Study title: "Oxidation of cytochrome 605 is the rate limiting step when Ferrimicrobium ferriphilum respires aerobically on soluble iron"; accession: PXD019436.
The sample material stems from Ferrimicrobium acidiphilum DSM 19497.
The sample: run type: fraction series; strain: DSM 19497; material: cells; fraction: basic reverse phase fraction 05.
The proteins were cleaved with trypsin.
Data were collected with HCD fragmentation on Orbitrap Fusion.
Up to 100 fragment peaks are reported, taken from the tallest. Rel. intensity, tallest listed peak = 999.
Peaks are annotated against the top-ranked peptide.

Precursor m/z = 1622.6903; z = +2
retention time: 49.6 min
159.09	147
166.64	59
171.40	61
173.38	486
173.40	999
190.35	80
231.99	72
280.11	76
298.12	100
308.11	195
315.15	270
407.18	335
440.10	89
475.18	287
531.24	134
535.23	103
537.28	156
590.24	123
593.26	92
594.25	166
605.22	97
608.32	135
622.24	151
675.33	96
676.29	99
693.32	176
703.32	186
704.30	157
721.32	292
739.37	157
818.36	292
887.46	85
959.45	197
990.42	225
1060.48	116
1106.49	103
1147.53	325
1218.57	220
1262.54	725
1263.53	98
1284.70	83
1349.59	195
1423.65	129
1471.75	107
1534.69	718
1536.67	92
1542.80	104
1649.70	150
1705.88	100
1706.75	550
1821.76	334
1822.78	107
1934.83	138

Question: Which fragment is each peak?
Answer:
159.09	immonium W
298.12	b2-17
308.11	internal C(+57.02)F
315.15	b2
407.18	internal C(+57.02)FV
475.18	b3
535.23	internal QC(+57.02)FV
537.28	y4
590.24	internal PC(+57.02)GAGF
594.25	a4
605.22	b4-17
608.32	y5
622.24	b4
693.32	a5
704.30	b5-17
721.32	b5
739.37	y6
818.36	b6
959.45	y8
1060.48	y9
1147.53	y10
1218.57	y11
1262.54	y25(2+)
1349.59	y12
1423.65	b12
1534.69	y15
1649.70	y16
1706.75	y17
1821.76	y18
1934.83	y19

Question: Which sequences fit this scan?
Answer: WQC(+57.02)FVPC(+57.02)GAGFLN(+0.98)GN(+0.98)GGAMASTGYMAGFWK
Confidence in the match: 0.99